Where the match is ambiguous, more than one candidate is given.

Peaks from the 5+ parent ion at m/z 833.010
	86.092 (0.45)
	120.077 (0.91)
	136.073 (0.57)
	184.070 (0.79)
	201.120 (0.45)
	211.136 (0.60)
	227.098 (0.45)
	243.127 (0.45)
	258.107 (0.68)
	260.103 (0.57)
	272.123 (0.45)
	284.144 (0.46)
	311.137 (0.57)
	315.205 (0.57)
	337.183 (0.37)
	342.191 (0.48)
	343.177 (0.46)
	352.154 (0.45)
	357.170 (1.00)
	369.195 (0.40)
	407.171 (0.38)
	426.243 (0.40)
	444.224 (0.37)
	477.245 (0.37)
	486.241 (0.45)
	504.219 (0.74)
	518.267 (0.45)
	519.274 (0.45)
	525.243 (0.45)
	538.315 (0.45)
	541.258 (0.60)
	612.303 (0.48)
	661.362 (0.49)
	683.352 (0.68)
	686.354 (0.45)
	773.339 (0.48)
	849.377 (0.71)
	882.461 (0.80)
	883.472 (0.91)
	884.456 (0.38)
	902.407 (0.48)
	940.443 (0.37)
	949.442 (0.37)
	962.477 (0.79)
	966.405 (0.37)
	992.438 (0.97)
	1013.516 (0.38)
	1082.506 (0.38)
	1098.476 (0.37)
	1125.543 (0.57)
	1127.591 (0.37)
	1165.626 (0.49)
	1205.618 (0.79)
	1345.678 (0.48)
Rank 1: ADAAPVSAQETYEQAAIQFDDQVDVVFQLEPVDQQPAK
Estimated confidence: tentative, 60%
Measured neutral mass: 4160.014 Da
Peak annotations:
| m/z | ion |
|---|---|
| 258.11 | b3 |
| 311.14 | b4-H2O |
| 315.21 | y3 |
| 426.24 | y4-NH3 |
| 612.30 | b7 |
| 686.35 | y6 |
| 940.44 | b10 |

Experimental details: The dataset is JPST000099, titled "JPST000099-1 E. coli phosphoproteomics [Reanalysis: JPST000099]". The biological material was derived from Escherichia coli. Bacterial proteins digested, phosphopeptides enriched with an optimised protocol, analysed by LC-MS/MS on a TripleTOF 5600. Sample conditions: extract: phosphopeptide enrichment. The proteins were cleaved with trypsin. Data were collected on TripleTOF 5600.